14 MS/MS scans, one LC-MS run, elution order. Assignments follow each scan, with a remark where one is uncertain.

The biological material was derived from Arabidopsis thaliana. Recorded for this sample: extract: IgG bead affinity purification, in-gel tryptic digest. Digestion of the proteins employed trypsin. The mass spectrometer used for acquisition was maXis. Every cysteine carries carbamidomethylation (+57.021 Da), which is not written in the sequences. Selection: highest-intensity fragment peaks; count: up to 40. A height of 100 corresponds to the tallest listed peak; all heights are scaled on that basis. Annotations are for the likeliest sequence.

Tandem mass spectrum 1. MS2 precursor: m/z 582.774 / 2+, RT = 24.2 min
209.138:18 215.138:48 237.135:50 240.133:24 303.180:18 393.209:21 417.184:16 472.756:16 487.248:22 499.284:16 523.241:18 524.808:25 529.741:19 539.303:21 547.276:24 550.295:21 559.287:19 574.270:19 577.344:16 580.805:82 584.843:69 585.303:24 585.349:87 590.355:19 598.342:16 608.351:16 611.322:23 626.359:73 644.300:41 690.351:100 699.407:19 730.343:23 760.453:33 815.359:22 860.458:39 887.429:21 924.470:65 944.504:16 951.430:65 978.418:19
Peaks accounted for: y7-NH3(2+) = 417.184 | precursor-NH3(2+) = 574.270 | y6 = 690.351 | y8-CH4SO = 887.429 | y8 = 951.430
Ranking: {"NVTCPELM[Oxidation]GK": 0.60}

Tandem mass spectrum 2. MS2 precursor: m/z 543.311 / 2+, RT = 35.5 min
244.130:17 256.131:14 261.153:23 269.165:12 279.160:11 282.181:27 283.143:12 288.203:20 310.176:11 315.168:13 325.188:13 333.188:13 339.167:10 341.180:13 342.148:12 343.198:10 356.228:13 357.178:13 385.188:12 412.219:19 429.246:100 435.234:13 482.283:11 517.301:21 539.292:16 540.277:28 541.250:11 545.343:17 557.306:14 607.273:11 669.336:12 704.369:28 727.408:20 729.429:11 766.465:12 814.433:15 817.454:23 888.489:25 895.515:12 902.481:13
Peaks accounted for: y2-NH3 = 244.130 | y2 = 261.153 | y5(2+) = 279.160 | int PAL = 282.181 | y3-NH3 = 315.168 | y4-NH3 = 412.219 | y4 = 429.246 | y5-NH3 = 540.277 | y5 = 557.306 | y6 = 704.369 | y7 = 817.454 | y8 = 888.489
Ranking: {"VPALFQPANK via the M+1 peak": 0.90}
Calculated monoisotopic mass: 1083.6077 Da

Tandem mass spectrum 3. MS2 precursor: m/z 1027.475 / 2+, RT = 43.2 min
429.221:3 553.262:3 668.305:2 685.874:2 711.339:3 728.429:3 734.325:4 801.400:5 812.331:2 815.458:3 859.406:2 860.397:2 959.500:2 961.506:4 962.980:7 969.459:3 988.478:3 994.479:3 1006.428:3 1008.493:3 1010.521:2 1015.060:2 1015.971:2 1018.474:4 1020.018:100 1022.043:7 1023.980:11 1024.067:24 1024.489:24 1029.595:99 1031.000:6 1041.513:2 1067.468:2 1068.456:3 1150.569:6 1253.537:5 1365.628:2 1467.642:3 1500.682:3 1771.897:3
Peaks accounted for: y4 = 553.262 | b7 = 801.400 | b8-H2O = 969.459 | precursor-H2O(2+) = 1018.474 | y9 = 1067.468 | y10 = 1253.537
Ranking: {"TKEAEELWEQAADNYEK": 0.60}

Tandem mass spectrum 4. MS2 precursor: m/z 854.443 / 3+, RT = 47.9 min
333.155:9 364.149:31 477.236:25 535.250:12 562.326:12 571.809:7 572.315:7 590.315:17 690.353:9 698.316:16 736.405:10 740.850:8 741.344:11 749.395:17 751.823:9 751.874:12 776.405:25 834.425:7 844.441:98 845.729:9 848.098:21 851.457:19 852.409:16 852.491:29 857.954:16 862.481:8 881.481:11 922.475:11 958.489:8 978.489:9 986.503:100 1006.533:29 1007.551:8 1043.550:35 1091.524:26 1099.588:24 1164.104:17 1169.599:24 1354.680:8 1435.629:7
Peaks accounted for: b3 = 364.149 | b4 = 477.236 | a5 = 562.326 | b5 = 590.315 | y20(3+) = 776.405 | y14(2+) = 857.954 | y15(2+) = 922.475 | y17(2+) = 986.503 | y9 = 1091.524 | y19(2+) = 1099.588 | y20(2+) = 1164.104
Ranking: {"YAELLGAEERPLKPEEAELFEK": 0.90}
Calculated monoisotopic mass: 2560.3061 Da | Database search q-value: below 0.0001

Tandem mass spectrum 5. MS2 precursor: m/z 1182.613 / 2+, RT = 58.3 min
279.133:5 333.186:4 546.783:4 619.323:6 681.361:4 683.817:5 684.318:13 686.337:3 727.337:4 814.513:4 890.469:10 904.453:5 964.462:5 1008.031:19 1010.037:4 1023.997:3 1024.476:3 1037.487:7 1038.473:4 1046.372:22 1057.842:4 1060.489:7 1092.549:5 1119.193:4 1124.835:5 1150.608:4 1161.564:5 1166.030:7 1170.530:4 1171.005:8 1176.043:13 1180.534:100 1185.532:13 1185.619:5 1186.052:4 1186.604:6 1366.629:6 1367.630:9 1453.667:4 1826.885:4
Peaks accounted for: y3 = 333.186 | y8 = 814.513 | y20(2+) = 1008.031
Ranking: {"SYVPNM[Oxidation]ISGASQADIGVLVISAR": 0.60}

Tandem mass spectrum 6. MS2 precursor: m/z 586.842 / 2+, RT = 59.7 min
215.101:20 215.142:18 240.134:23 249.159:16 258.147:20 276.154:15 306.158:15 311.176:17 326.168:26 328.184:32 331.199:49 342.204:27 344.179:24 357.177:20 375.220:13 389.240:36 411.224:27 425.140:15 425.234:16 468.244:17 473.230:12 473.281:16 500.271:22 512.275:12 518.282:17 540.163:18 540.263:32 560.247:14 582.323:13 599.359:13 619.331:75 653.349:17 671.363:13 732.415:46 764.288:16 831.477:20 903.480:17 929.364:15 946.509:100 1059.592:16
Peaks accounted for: int DV = 215.101 | y2-H2O = 258.147 | y2 = 276.154 | int LDV = 328.184 | b3 = 342.204 | int LTE = 344.179 | y3 = 389.240 | y4-H2O = 500.271 | y4 = 518.282 | y5 = 619.331 | y6 = 732.415 | y7 = 831.477 | y8 = 946.509 | y9 = 1059.592
Ranking: {"LLDVLTELEK": 0.99}
Calculated monoisotopic mass: 1171.6700 Da | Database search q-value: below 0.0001

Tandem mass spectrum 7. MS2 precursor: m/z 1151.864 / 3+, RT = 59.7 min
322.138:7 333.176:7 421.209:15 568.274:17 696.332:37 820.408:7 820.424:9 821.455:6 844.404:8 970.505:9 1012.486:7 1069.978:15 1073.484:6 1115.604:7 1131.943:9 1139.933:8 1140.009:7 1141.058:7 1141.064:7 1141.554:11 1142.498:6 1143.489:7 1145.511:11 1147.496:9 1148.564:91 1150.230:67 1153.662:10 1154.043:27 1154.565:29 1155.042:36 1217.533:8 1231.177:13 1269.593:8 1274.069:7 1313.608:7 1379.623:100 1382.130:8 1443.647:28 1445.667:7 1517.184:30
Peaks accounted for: b3 = 322.138 | b4 = 421.209 | b5 = 568.274 | b6 = 696.332 | b11 = 1313.608 | y25(2+) = 1379.623 | y26(2+) = 1443.647 | y27(2+) = 1517.184
Ranking: {"SSFVFQPLDEYPTSSGGGPM[Oxidation]DDPDVWRPPTR": 0.60}

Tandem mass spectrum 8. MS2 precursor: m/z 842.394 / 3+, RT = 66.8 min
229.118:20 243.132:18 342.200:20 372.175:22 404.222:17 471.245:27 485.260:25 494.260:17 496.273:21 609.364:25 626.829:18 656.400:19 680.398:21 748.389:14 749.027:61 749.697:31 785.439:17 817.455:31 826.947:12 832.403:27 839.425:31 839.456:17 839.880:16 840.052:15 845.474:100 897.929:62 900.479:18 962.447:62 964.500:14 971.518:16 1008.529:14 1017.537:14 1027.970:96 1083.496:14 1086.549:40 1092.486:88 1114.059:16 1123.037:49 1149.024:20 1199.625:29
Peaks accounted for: b2 = 229.118 | b3 = 342.200 | b4 = 471.245 | y15(2+) = 832.403 | y16(2+) = 897.929 | y17(2+) = 962.447 | y18(2+) = 1027.970 | y19-H2O(2+) = 1083.496 | y19(2+) = 1092.486 | y20(2+) = 1149.024
Ranking: {"DLIEMEMDYINTSHPNFIGGTK": 0.90}
Calculated monoisotopic mass: 2524.1614 Da | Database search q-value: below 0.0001

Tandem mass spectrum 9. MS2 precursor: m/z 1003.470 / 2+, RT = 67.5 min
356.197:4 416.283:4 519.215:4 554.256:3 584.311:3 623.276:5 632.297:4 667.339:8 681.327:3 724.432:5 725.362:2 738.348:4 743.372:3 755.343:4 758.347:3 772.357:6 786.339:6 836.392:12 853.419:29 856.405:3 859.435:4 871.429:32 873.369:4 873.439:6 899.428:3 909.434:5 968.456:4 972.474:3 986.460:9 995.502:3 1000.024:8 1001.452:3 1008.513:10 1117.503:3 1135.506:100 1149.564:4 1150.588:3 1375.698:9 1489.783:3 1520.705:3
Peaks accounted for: b3 = 356.197 | y6 = 681.327 | y7 = 738.348 | b6 = 772.357 | b7-H2O = 853.419 | b7 = 871.429 | y12-H2O = 1117.503 | y12 = 1135.506
Ranking: {"QNIEWTVPEGGGGPAYSLM": 0.90}
Calculated monoisotopic mass: 2004.9251 Da | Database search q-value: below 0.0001

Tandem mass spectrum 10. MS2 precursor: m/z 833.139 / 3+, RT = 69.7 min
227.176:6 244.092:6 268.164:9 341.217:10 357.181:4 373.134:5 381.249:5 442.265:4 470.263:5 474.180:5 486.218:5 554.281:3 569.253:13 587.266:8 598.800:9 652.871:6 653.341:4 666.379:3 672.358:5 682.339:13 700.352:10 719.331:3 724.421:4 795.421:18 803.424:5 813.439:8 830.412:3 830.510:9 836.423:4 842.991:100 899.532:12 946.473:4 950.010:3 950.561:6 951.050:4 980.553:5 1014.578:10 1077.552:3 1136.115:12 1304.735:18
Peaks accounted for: b2 = 227.176 | int NE = 244.092 | int PAV = 268.164 | b3 = 341.217 | int NEE = 373.134 | int IPAV = 381.249 | a4 = 442.265 | b4 = 470.263 | int NEET = 474.180 | int INEE = 486.218 | y11(2+) = 652.871 | int PQVVEL = 666.379 | a6 = 672.358 | b6-H2O = 682.339 | b6 = 700.352 | b7-H2O = 795.421 | b7 = 813.439 | y15(2+) = 842.991 | y16(2+) = 899.532 | y8 = 980.553 | y18(2+) = 1014.578 | y20(2+) = 1136.115 | y11 = 1304.735
Ranking: {"LINEETIPAVLPQVVELLNHQK": 0.90}
Calculated monoisotopic mass: 2496.3952 Da | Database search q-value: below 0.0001

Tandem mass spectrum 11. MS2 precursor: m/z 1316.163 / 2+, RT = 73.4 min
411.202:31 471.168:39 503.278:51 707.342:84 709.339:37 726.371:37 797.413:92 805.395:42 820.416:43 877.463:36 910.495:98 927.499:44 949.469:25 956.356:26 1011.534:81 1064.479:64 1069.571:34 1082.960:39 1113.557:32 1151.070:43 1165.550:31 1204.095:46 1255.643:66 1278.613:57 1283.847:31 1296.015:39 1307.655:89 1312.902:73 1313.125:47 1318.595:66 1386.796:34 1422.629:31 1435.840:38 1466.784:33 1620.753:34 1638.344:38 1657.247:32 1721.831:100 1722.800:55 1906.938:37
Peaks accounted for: y4 = 503.278 | y6 = 707.342 | b7-NH3 = 709.339 | b7 = 726.371 | b8 = 797.413 | y7 = 820.416 | b9 = 910.495 | y8 = 949.469 | b10 = 1011.534 | y9 = 1064.479 | y10 = 1165.550 | y11 = 1278.613 | precursor-NH3(2+) = 1307.655 | b15 = 1466.784 | y15 = 1620.753 | y16 = 1721.831 | b19-H2O = 1906.938
Ranking: {"ANLQDLAALTGGEVITDELGM[Oxidation]NLEK": 0.90}
Calculated monoisotopic mass: 2630.3109 Da | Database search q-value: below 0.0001

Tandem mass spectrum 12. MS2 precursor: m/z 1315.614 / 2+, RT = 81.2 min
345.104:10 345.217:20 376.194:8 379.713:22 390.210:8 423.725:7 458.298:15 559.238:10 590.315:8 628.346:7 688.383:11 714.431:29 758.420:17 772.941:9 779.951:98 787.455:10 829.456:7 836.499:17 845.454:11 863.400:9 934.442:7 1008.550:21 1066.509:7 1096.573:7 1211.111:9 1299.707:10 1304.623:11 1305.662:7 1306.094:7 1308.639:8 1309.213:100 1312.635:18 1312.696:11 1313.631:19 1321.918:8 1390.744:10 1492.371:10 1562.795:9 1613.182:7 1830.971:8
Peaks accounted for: y3 = 390.210 | y7 = 863.400 | y8 = 934.442 | b12 = 1304.623
Ranking: {"ALSETLDM[Oxidation]NSLLNMFADWTASQR": 0.40, "ALSETLDMNSLLNM[Oxidation]FADWTASQR": 0.20}
These differ only in where the modification sits.

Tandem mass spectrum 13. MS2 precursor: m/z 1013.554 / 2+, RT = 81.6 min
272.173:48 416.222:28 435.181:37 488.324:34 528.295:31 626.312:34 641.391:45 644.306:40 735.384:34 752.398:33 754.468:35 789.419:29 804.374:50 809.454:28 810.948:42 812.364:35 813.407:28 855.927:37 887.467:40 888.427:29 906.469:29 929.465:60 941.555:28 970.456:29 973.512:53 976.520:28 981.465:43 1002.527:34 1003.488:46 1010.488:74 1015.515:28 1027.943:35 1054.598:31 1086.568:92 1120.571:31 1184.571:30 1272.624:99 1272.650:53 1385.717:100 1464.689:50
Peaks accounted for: y2 = 272.173 | b6 = 641.391 | b7 = 754.468 | b9 = 1054.598 | y9 = 1086.568 | y10 = 1272.650 | y11 = 1385.717
Ranking: {"ILSVEVLWNPFEDIVPR": 0.90}
Calculated monoisotopic mass: 2025.0935 Da | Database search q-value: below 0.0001

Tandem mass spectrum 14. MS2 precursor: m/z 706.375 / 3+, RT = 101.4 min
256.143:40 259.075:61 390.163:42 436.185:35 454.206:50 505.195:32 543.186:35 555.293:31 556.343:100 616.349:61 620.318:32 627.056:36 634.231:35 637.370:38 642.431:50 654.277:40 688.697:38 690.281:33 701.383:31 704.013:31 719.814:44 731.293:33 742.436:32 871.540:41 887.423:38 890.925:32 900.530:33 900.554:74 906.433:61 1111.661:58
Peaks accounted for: b2-H2O = 259.075 | b3 = 390.163 | b4 = 505.195 | b5 = 634.231 | y11(2+) = 637.370 | b6 = 731.293 | y13(2+) = 742.436 | y8 = 900.530
Ranking: {"[Acetyl]-SM[Oxidation]IDEPLYPIAVLIDELK": 0.90}
Calculated monoisotopic mass: 2116.1014 Da | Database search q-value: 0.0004